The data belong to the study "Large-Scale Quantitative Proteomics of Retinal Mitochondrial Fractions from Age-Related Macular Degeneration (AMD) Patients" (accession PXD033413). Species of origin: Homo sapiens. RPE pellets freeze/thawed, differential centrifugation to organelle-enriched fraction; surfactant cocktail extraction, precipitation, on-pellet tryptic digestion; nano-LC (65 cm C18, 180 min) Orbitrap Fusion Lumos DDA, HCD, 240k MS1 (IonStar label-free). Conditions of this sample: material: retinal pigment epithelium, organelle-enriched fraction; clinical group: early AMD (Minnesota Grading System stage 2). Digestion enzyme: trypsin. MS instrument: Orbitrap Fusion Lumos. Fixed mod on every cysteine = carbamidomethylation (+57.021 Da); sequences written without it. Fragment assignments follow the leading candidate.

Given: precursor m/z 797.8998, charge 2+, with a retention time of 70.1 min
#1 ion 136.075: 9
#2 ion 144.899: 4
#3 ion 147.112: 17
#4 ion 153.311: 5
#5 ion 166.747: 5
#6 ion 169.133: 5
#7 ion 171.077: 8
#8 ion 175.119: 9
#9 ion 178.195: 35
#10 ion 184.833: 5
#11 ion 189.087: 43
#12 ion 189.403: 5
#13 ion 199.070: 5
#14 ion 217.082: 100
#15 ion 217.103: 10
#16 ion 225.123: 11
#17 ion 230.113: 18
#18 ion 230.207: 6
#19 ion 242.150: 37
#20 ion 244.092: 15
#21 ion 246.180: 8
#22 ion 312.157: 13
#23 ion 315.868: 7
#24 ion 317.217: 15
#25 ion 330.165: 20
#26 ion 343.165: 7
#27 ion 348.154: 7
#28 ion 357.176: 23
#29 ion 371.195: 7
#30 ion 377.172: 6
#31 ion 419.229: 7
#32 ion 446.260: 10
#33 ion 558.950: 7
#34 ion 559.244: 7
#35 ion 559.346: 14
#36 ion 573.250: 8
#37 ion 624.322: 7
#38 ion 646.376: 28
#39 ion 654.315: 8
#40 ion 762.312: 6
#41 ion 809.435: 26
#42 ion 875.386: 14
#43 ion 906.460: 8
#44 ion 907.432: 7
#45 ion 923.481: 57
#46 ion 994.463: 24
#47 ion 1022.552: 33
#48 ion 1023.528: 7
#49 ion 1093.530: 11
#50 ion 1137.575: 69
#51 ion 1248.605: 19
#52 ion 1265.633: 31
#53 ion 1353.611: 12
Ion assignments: imm(Y) 136.075, y1 147.112, a2 189.087, b2-H2O 199.070, b2 217.082, int(IQ) 242.150, int(QD) 244.092, y2 246.180, b3-H2O 312.157, y3 317.217, b3 330.165, int(IQD) 357.176, y4 446.260, y5 559.346, b5 573.250, y6 646.376, y7 809.435, y8-NH3 906.460, y8 923.481, y9 1022.552, y10 1137.575, y11-NH3 1248.605, y11 1265.633
Call: SEIQDVNYSLEAVK
Probability: 99%
Close rivals: -
Elemental formula: C69H111N17O26 | Error: -2.2 ppm | Bond coverage: 12 of 13 | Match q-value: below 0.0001 | From protein: E3 ubiquitin-protein ligase TRIM4 (TRIM4, Q9C037) | Position in protein: 275-288 | Neutral mass: 1593.785 Da | Order not shown by the fragments: S1-E2